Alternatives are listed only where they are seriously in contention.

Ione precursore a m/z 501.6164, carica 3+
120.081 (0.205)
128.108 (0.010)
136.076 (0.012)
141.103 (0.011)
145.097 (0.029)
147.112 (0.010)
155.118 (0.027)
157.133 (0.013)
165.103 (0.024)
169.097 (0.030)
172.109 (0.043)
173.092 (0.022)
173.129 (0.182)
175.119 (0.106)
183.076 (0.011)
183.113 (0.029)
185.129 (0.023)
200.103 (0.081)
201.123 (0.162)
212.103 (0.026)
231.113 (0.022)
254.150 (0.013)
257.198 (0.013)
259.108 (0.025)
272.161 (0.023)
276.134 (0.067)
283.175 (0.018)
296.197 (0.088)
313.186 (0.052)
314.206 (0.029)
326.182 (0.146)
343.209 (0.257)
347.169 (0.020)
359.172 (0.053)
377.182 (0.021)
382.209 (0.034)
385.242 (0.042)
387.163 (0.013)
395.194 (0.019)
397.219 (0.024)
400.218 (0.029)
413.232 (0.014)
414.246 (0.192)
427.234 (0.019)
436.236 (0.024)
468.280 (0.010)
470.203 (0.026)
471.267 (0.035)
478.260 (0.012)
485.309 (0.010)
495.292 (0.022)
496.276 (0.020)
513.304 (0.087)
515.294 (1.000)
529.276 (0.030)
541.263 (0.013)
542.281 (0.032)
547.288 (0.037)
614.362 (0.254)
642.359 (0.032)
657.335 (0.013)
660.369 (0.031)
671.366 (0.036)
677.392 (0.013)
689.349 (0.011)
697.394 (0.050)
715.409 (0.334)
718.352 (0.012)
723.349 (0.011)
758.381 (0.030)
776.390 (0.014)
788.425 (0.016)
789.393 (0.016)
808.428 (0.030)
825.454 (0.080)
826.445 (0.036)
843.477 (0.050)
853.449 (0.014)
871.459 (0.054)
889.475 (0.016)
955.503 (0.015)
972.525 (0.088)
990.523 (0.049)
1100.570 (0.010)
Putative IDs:
1) LSLAQFQTVTAPAR, 99%
Molecular formula: C67H111N19O20
Precursor mass error: +1.4 ppm
Explained intensity: 86%
Bond coverage: 11 of 13
Source protein: Ankyrin repeat protein nuc-2 (SMACR_06722, A0A8S8ZSB0)
Location: 778-791
Order not fixed by the main ion series: L1-S2, P12-A13
Fragment assignments:
ion	m/z
y5	515.294
y7	715.409
y3	343.209
y6	614.362
imm. F	120.081
y4	414.246
a2	173.129
b2	201.123
y3-NH3	326.182
y1	175.119
b3-H2O	296.197
y9-H2O	972.525
b5	513.304
int. AQ	200.103
y8-H2O	825.454
int. QF	276.134
b8-H2O	871.459
int. FQT-H2O	359.172
int. LAQ	313.186
y7-H2O	697.394
y8	843.477
y9	990.523
y3(2+)	172.109
b4	385.242
y8-NH3	826.445
b6-H2O	642.359
b6	660.369
int. AP	169.097
b2-H2O	183.113
int. SLAQ	400.218
int. TA-CO	145.097
b3	314.206
y4-NH3	397.219
int. LA	185.129
int. SLA	272.161
int. TA	173.092
b5-H2O	495.292
int. FQT	377.182
b5-NH3	496.276
int. AQF	347.169
b8	889.475
b7	788.425
y8-H2O(2+)	413.232
int. LA-CO	157.133
int. SLA-H2O	254.150
int. AP-CO	141.103
a5	485.309
y10-H2O	1100.570

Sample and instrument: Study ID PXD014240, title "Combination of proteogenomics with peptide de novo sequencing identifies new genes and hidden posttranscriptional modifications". Organism: Sordaria macrospora. Conditions of this sample: strain: R19027 (wild type); genotype: wild type; genome: PRJNA391581; material: mycelium; time: 7 days; medium: BMM liquid medium; method: trypsin digestion, pH 8. Protease used: trypsin.